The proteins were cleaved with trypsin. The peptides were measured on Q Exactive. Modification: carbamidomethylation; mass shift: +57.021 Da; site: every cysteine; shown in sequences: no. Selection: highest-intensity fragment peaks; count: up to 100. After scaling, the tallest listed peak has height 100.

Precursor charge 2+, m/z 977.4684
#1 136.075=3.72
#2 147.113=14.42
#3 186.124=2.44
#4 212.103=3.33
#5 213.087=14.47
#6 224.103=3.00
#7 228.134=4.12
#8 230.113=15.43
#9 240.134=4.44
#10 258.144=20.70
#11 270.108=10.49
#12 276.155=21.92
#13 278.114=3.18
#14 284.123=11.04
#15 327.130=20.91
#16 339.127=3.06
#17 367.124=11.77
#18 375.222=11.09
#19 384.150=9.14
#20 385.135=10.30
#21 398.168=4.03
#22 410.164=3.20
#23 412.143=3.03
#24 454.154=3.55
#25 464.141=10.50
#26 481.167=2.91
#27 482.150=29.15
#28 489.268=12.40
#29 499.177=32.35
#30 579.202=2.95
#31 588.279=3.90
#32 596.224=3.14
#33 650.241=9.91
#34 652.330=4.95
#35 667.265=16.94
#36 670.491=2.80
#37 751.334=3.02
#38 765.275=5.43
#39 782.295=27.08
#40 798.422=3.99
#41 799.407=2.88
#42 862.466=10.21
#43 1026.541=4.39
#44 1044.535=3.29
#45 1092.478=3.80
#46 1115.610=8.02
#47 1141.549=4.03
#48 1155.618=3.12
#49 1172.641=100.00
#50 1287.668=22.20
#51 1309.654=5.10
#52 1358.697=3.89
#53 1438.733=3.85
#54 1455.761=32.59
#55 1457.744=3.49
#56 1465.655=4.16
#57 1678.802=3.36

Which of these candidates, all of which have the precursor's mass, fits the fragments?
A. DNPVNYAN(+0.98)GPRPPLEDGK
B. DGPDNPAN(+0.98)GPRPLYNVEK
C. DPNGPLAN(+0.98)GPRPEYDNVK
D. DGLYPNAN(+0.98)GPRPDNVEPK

B = DGPDNPAN(+0.98)GPRPLYNVEK. Matched b and y ions: 2 for A, 19 for B, 4 for C and 1 for D.

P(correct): 99%
Fragment ions: {"imm. Y": 136.075, "y1+": 147.113, "internal-NP": 212.103, "internal-PD": 213.087, "y2-H2O+": 258.144, "b3+": 270.108, "y2+": 276.155, "internal-YN": 278.114, "internal-PAN(+0.98)": 284.123, "internal-PDN": 327.130, "b4-H2O+": 367.124, "y3+": 375.222, "internal-GPDN": 384.150, "b4+": 385.135, "internal-DNPA": 398.168, "b5-H2O+": 481.167, "b5-NH3+": 482.150, "y4+": 489.268, "b5+": 499.177, "b6-NH3+": 579.202, "b6+": 596.224, "b7-NH3+": 650.241, "y5+": 652.330, "b7+": 667.265, "b8-NH3+": 765.275, "b8+": 782.295, "y7+": 862.466, "b11+": 1092.478, "y9+": 1115.610, "y10-NH3+": 1155.618, "y10+": 1172.641, "y11+": 1287.668, "y12+": 1358.697, "y13-NH3+": 1438.733, "y13+": 1455.761, "b14+": 1465.655}